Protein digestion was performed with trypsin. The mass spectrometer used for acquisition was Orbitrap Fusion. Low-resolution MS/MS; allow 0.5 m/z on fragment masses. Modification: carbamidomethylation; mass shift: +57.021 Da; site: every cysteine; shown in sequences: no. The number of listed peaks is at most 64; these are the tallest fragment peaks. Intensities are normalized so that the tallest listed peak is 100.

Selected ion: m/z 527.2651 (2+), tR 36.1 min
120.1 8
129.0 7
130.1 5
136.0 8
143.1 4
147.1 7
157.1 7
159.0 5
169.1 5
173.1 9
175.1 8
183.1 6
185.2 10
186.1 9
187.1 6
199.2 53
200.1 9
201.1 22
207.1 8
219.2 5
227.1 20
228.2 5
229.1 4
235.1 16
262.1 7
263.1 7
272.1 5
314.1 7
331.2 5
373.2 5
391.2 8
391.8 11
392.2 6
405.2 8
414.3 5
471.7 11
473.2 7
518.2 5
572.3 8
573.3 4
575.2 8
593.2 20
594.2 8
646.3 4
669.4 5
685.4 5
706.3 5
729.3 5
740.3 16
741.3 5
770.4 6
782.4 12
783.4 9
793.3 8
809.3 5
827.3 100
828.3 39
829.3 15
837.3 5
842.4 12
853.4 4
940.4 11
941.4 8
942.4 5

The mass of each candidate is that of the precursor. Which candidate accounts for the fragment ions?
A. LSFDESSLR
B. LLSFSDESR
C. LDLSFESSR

The answer is B, LLSFSDESR. Ion matches (b and y): 5 for A, 10 for B and 4 for C.

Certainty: high, 99%
Ions assigned: immonium F = 120.1, y1-H2O = 157.1, y1 = 175.1, a2 = 199.2, b2 = 227.1, y2 = 262.1, b3 = 314.1, y3-H2O = 373.2, y3 = 391.2, precursor-H2O^2 = 518.2, y5-H2O = 575.2, y5 = 593.2, y5+i = 594.2, y6 = 740.3, y6+i = 741.3, y7-H2O = 809.3, y7 = 827.3, y7+i = 828.3, y8 = 940.4, y8+i = 941.4